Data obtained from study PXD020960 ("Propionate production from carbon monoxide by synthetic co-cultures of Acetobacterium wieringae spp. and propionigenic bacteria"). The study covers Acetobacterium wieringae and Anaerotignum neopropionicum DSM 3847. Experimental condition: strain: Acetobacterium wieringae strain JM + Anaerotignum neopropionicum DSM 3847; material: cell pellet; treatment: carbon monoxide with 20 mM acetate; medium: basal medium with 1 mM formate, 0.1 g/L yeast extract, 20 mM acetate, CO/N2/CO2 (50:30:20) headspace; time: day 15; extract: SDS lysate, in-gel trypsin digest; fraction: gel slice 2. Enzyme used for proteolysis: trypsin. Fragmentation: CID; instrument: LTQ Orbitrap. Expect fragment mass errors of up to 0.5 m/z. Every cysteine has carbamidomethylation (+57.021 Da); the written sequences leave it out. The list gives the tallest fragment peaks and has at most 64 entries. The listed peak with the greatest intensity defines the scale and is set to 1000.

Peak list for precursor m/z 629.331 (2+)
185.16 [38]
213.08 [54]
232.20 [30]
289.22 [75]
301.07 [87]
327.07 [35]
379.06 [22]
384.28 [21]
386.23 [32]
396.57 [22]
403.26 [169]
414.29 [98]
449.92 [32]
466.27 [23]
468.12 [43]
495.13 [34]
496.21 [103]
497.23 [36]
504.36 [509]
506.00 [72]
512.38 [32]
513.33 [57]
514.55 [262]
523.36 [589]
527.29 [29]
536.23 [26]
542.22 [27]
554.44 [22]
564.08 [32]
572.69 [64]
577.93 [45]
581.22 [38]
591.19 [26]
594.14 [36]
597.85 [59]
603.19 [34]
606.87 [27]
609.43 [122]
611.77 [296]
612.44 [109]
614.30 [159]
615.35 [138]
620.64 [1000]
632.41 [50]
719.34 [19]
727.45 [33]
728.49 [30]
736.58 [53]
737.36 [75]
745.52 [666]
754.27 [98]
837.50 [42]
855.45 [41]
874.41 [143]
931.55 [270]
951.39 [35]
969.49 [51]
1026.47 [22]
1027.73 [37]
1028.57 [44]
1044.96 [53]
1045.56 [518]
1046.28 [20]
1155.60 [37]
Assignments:
a2 185.16
b2 213.08
y2 232.20
y3 289.22
b4 384.28
y4-NH3 386.23
y4 403.26
y9(2+) 466.27
b5-NH3 496.21
b5-NH3 M+1 497.23
y5 504.36
b5 513.33
y10-H2O(2+) 514.55
y10(2+) 523.36
b6-NH3 609.43
y6-H2O 614.30
parent-H2O(2+) 620.64
y6 632.41
y7-H2O 727.45
b7-NH3 737.36
y7 745.52
b8-H2O 837.50
b8 855.45
y8 874.41
y9 931.55
b9 969.49
b10 1026.47
y10-NH3 1028.57
y10 1045.56
Potential peptides: {"LVNGELQTNGGR": "very high, 99%"}
Mods: none
Monoisotopic mass: 1256.6473 Da
Matched intensity: 74%
Protein: Phosphoribosylamine--glycine ligase (purD, A0ABY6HIW1)
Residues: 367-378
Measured neutral mass: 1256.647 Da